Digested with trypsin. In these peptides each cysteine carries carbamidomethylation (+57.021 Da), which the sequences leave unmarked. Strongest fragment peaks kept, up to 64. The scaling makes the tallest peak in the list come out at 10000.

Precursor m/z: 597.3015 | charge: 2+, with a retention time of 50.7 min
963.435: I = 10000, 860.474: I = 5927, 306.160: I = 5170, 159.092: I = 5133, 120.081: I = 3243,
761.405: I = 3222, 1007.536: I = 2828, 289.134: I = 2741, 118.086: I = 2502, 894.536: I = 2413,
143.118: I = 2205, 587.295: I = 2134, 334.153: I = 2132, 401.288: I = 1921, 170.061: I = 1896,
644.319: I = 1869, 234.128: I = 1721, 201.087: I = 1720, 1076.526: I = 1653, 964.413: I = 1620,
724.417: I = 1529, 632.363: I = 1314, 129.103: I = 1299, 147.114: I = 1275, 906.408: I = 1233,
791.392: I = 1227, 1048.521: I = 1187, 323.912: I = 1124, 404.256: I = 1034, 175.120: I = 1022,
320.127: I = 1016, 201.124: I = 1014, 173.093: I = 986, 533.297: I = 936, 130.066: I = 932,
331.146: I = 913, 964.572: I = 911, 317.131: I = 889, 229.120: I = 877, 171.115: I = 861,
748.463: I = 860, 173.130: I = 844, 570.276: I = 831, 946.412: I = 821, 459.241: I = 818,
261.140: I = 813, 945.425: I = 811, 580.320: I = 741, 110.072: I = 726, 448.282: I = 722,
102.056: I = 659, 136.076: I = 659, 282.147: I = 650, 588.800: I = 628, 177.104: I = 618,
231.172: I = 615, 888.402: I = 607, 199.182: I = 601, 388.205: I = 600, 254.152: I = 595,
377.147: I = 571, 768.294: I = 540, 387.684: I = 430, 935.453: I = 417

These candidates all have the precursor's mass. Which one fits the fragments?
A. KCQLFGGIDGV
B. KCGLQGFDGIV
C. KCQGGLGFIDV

The answer is KCGLQGFDGIV, option B.

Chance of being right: 99%
Peak labels: y(1) (118.086), immonium F (120.081), y(2) (231.172), a(2) (261.140), b(2) (289.134), int GFD (320.127), int CGL (331.146), int GFDG (377.147), b(7)-17^2 (387.684), b(4) (459.241), b(5)-17 (570.276), b(5) (587.295), parent-17^2 (588.800), b(6) (644.319), b(7) (791.392), b(8)-18 (888.402), b(8) (906.408), b(9)-18 (945.425), b(9)-17 (946.412), b(9) (963.435), a(10) (1048.521), b(10) (1076.526)